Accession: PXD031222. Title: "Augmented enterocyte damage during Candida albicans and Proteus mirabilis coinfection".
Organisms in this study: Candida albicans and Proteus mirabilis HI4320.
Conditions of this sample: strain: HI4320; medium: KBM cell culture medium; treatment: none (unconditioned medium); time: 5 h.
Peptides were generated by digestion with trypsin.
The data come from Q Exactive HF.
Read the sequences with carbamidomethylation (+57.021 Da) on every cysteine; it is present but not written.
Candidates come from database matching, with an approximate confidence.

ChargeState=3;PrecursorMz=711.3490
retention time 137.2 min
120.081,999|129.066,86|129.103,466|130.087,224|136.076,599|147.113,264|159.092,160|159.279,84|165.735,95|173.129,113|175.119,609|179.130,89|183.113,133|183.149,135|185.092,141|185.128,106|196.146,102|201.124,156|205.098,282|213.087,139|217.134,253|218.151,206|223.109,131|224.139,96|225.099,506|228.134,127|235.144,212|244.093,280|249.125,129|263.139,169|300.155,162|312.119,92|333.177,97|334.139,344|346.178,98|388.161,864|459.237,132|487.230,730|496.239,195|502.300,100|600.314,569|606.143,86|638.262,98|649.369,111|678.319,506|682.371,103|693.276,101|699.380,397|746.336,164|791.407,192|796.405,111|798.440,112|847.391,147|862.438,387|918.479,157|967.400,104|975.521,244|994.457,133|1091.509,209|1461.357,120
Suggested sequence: SHYVIVVQDPFTSYYDAK (firm, 99%)
Mods: none
Monoisotopic mass: 2131.0262 Da
Mass error: -0.5 ppm
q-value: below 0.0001
Protein match: D-2-hydroxyglutarate dehydrogenase (PMI1419, B4EX54)
Location: 786-803
Measured neutral mass: 2131.025 Da
Residues the ladder does not order: S1-H2, Q8-D9, S13-Y14
Assignments:
147.113 y1 +K
218.151 y2 +A
333.177 y3 +D
496.239 y4 +Y
746.336 y6 +SY
847.391 y7 +T
994.457 y8 +F
1091.509 y9 +P
225.099 b2 +SH
388.161 b3 +Y
487.230 b4 +V
600.314 b5 +I
699.380 b6 +V
798.440 b7 +V
129.103 y1-18
130.087 y1-17
201.124 y2-17
459.237 a4
185.092 int DP-28
213.087 int DP
228.134 int VQ
235.144 int YV-28
244.093 int QD
249.125 int FT
263.139 int YV
346.178 int PFT
120.081 imm(F)
136.076 imm(Y)
Further peaks fit a co-eluting peptide: FGELLALPYQDR (2+), giving y1 175.119, b2 205.098, b3 334.139, y5 678.319, y6 791.407, y7 862.438, y8 975.521